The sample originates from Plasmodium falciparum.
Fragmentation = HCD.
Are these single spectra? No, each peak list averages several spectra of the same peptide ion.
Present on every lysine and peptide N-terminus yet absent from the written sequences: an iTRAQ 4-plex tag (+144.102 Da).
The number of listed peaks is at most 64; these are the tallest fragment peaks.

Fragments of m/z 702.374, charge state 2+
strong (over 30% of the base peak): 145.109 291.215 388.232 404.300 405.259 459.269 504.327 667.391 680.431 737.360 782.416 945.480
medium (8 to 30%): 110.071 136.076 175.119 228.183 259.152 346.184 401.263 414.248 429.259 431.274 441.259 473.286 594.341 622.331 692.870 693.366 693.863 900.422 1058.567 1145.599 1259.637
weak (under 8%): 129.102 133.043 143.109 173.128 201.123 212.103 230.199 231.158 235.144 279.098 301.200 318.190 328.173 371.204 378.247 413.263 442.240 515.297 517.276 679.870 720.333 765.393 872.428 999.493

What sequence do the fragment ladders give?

A neutral mass of 1402.733 Da follows from the precursor at m/z 702.374 with charge 2+.

Start at 19.018 (water plus a proton) and follow the y series from the C-terminus:
y1 291.215: +272.197 = K(+144.10)
y2 405.259: +114.044 = N
y3 504.327: +99.068 = V
y4 667.391: +163.064 = Y
y5 782.416: +115.025 = D
y6 945.480: +163.064 = Y
y7 1058.567: +113.087 = L/I
y8 1145.599: +87.032 = S
Subtract the last y ion from the whole peptide (MH+): 258.14 = N with the terminal +144.10

Reading from the N-terminal end, the b series starts at a proton (1.007):
b1 259.152: +258.145 = N with the terminal +144.10
b2 346.184: +87.032 = S
b3 459.269: +113.085 = L/I
b4 622.331: +163.062 = Y
b5 737.360: +115.029 = D
b6 900.422: +163.062 = Y
b7 999.493: +99.071 = V
Beyond the last b ion, up to the whole peptide (MH+, less water): 386.24 = a gap that fits K(+144.10) + N (order open)

The matched sequence, NSLYDYVNK, has a theoretical mass of 1402.734 Da. The masses do not tell L from I, so that choice is not read from the ladders.

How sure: near certain, 99%
Peak labels: 291.22: y1, 405.26: y2, 504.33: y3, 667.39: y4, 782.42: y5, 945.48: y6, 1058.57: y7, 1145.60: y8, 259.15: b1, 346.18: b2, 459.27: b3, 622.33: b4, 737.36: b5, 900.42: b6, 999.49: b7, 388.23: y2-NH3, 765.39: y5-NH3, 328.17: b2-H2O, 441.26: b3-H2O, 442.24: b3-NH3, 720.33: b5-NH3, 231.16: a1, 318.19: a2, 431.27: a3, 594.34: a4, 872.43: a6, 693.37: prec-H2O 2+, 693.86: prec-NH3 2+, 173.13: int. SL-CO, 201.12: int. SL, 279.10: int. YD, 136.08: immonium Y, 145.11: intact tag